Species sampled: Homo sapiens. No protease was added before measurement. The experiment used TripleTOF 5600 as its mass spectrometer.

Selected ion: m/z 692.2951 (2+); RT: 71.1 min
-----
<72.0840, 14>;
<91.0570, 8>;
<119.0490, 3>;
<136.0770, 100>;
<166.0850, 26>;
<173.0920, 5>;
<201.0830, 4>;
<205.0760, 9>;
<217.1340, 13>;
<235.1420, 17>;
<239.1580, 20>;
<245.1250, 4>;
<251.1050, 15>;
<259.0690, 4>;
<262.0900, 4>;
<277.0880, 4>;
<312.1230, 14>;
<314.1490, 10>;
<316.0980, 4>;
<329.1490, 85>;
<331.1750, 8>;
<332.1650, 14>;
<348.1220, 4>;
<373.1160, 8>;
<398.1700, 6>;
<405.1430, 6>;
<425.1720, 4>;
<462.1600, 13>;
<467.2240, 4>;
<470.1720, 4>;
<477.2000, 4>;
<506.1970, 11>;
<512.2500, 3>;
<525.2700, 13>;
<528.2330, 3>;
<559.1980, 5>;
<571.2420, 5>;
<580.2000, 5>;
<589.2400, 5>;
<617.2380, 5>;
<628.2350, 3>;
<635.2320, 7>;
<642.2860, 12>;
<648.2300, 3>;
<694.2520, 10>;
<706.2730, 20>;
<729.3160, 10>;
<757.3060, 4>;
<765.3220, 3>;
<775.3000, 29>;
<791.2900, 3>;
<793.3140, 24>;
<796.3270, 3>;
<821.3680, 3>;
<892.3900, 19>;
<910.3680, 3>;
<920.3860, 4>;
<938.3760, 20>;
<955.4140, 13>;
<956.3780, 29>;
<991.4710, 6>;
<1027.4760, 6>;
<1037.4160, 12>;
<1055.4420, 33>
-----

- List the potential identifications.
  AEM(ox)GGPFSYVYF
Reliability: near certain
Next best: none close

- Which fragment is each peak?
  136.08 (imm. Y), 166.09 (y1), 173.09 (a2), 201.08 (b2), 217.13 (internal-PF-CO), 245.13 (internal-PF), 251.11 (internal-SY), 259.07 (internal-EM(ox)-H2O), 277.09 (internal-EM(ox)), 329.15 (y2), 348.12 (b3), 398.17 (b5-CH4SO), 405.14 (b4), 462.16 (b5), 559.20 (b6), 642.29 (b7-CH4SO), 706.27 (b7), 729.32 (b8-CH4SO), 765.32 (a8), 775.30 (b8-H2O), 793.31 (b8), 938.38 (b9-H2O), 956.38 (b9), 1037.42 (b10-H2O), 1055.44 (b10)

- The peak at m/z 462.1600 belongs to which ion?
  The signal at m/z 462.1600 is annotated b5: the first 5 residues (AEMGG), charge 1+.

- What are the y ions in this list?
  y1 and y2.

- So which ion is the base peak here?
  m/z 136.0770 is identified as imm. Y, representing the immonium ion of tyrosine.